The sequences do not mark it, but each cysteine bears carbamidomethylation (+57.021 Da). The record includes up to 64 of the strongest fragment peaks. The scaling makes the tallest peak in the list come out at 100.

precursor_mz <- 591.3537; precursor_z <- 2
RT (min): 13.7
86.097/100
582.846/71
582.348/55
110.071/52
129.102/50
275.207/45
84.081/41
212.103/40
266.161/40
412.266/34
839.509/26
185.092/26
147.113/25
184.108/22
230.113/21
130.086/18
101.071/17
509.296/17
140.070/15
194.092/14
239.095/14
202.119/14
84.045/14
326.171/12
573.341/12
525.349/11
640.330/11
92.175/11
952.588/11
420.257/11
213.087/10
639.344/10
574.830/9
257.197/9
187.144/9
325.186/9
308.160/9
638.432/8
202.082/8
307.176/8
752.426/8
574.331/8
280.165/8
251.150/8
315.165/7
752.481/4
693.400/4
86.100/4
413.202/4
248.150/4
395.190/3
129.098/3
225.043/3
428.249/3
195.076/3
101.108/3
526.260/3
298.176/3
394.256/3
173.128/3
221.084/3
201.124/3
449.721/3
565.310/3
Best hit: QTISNIIHKK 0.99
Mods: none; Formula: C52H92N16O15; Calculated mass: 1180.6928 Da; Bonds covered: 8 of 9; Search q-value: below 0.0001; From protein: Phospho-2-dehydro-3-deoxyheptonate aldolase (aroF, B6EGC3); Organism: Aliivibrio salmonicida; Order not fixed by the main ion series: Q1-T2
Annotation:
mz,ion
84.045,Imm-Q-NH3
84.081,Imm-K-NH3
86.097,Imm-L/I
101.071,a(1)
101.108,Imm-K
110.071,Imm-H
129.102,y(1)-H2O
130.086,y(1)-NH3
147.113,y(1)
173.128,int(IS-CO)
201.124,int(IS)
202.082,int(SN)
202.119,a(2)
212.103,b(2)-H2O
213.087,b(2)-NH3
230.113,b(2)
251.150,int(IH)
257.197,y(2)-H2O
266.161,int(HK)
275.207,y(2)
315.165,int(ISN)
325.186,b(3)-H2O
326.171,b(3)-NH3
394.256,y(3)-H2O
412.266,y(3)
413.202,b(4)-NH3
420.257,y(7)++
428.249,int(ISNI)
509.296,b(9)-H2O++
525.349,y(4)
526.260,b(5)-H2O
582.348,prec-H2O++
582.846,prec-H2O++ M+1
638.432,y(5)
639.344,b(6)-H2O
640.330,b(6)-NH3
752.426,b(7)-H2O
752.481,y(6)
839.509,y(7)
952.588,y(8)

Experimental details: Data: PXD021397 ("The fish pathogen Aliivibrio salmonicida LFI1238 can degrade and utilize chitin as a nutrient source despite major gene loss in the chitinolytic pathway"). The biological material was derived from Aliivibrio salmonicida LFI1238. Sample details: strain: LFI1238; medium: minimal medium with 1% beta-chitin as sole carbon source; time: mid-exponential phase. The proteins were cleaved with trypsin. The spectra come from Q Exactive, and fragmentation was by HCD.